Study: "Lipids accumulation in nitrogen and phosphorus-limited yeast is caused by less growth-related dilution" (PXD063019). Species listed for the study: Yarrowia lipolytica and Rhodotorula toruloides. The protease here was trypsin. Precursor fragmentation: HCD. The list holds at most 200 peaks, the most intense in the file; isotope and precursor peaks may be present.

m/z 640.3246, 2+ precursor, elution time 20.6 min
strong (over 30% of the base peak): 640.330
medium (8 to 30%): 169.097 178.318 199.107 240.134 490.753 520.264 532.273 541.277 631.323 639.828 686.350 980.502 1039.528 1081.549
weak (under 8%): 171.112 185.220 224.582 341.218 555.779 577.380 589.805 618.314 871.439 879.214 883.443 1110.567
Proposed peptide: TPTPGQYHGPPK (probable, 90%)
Elemental formula: C58H86N16O17; Calculated monoisotopic mass: 1278.6357 Da; Explained intensity: 63%; Neutral mass: 1278.635 Da
Peak labels:
171.11  a2
199.11  b2
341.22  y3
490.75  y9(2+)
532.27  y10-H2O(2+)
541.28  y10(2+)
589.81  y11(2+)
631.32  precursor-H2O(2+)
640.33  precursor(2+)
883.44  y8
980.50  y9
1081.55  y10